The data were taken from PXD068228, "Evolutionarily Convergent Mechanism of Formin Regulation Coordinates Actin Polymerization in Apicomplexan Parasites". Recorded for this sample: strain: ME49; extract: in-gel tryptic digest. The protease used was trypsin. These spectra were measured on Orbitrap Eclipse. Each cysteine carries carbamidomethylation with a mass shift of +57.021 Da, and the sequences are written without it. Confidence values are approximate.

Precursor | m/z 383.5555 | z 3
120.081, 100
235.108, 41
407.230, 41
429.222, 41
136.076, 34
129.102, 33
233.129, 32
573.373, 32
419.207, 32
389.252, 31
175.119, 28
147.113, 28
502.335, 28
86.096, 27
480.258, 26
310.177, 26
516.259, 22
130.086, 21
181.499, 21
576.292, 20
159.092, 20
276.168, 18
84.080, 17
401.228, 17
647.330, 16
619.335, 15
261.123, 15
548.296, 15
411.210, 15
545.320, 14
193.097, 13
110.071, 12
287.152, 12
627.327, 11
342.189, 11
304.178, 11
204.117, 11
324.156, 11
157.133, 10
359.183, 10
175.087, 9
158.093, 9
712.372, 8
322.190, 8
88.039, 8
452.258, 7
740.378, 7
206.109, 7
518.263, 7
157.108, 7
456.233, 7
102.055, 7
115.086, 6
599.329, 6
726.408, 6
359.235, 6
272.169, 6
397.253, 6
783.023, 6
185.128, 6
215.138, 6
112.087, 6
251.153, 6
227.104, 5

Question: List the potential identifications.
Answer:
  RGQSFALLTR, probability 0.99

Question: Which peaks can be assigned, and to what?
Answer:
mz,ion
120.081,Imm-F
429.222,b4
573.373,y5
389.252,y3
175.119,y1
502.335,y4
86.096,Imm-L/I
576.292,b5
276.168,y2
401.228,a4
647.330,b6
619.335,a6
548.296,a5
411.210,b4-18
342.189,b3
158.093,y1-17
206.109,b4-18^2
157.108,y1-18
112.087,Imm-R-17

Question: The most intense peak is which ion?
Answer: The ion Imm-F accounts for m/z 120.081: the immonium ion of phenylalanine.